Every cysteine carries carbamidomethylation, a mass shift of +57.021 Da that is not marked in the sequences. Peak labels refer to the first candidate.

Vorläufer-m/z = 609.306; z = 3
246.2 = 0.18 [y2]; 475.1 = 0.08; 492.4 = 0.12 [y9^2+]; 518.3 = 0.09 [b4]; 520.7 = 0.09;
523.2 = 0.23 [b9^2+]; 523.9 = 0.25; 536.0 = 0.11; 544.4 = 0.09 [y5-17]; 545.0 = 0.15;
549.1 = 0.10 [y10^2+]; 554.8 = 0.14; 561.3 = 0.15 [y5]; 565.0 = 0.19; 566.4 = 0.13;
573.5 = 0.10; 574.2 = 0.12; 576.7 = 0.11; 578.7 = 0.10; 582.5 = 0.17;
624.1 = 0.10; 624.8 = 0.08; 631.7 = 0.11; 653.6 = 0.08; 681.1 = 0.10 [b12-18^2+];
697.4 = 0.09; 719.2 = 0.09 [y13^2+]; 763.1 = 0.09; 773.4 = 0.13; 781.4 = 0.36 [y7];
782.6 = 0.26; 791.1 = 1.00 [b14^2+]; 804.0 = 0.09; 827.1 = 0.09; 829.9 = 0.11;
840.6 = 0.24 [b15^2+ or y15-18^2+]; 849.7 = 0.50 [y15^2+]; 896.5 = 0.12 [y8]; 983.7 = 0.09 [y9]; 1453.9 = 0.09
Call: KCTKPDLSN(+0.98)GYISDVK [confident]
Formula: C78H128N20O28S | Calculated mass: 1824.8928 Da | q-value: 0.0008 | Protein: Coagulation factor XIII B chain (F13B, P05160) | Location: 90-105 | Taxon: Homo sapiens | Observed mass: 1824.896 Da

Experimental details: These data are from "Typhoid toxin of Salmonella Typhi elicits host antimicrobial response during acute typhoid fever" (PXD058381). The material is from Homo sapiens. Conditions of this sample: material: blood plasma, immunodepleted of 14 abundant proteins. Enzyme: trypsin. Instrument = LTQ Orbitrap Elite; fragmentation = CID. Fragments were measured at unit resolution, so match them within 0.5 m/z.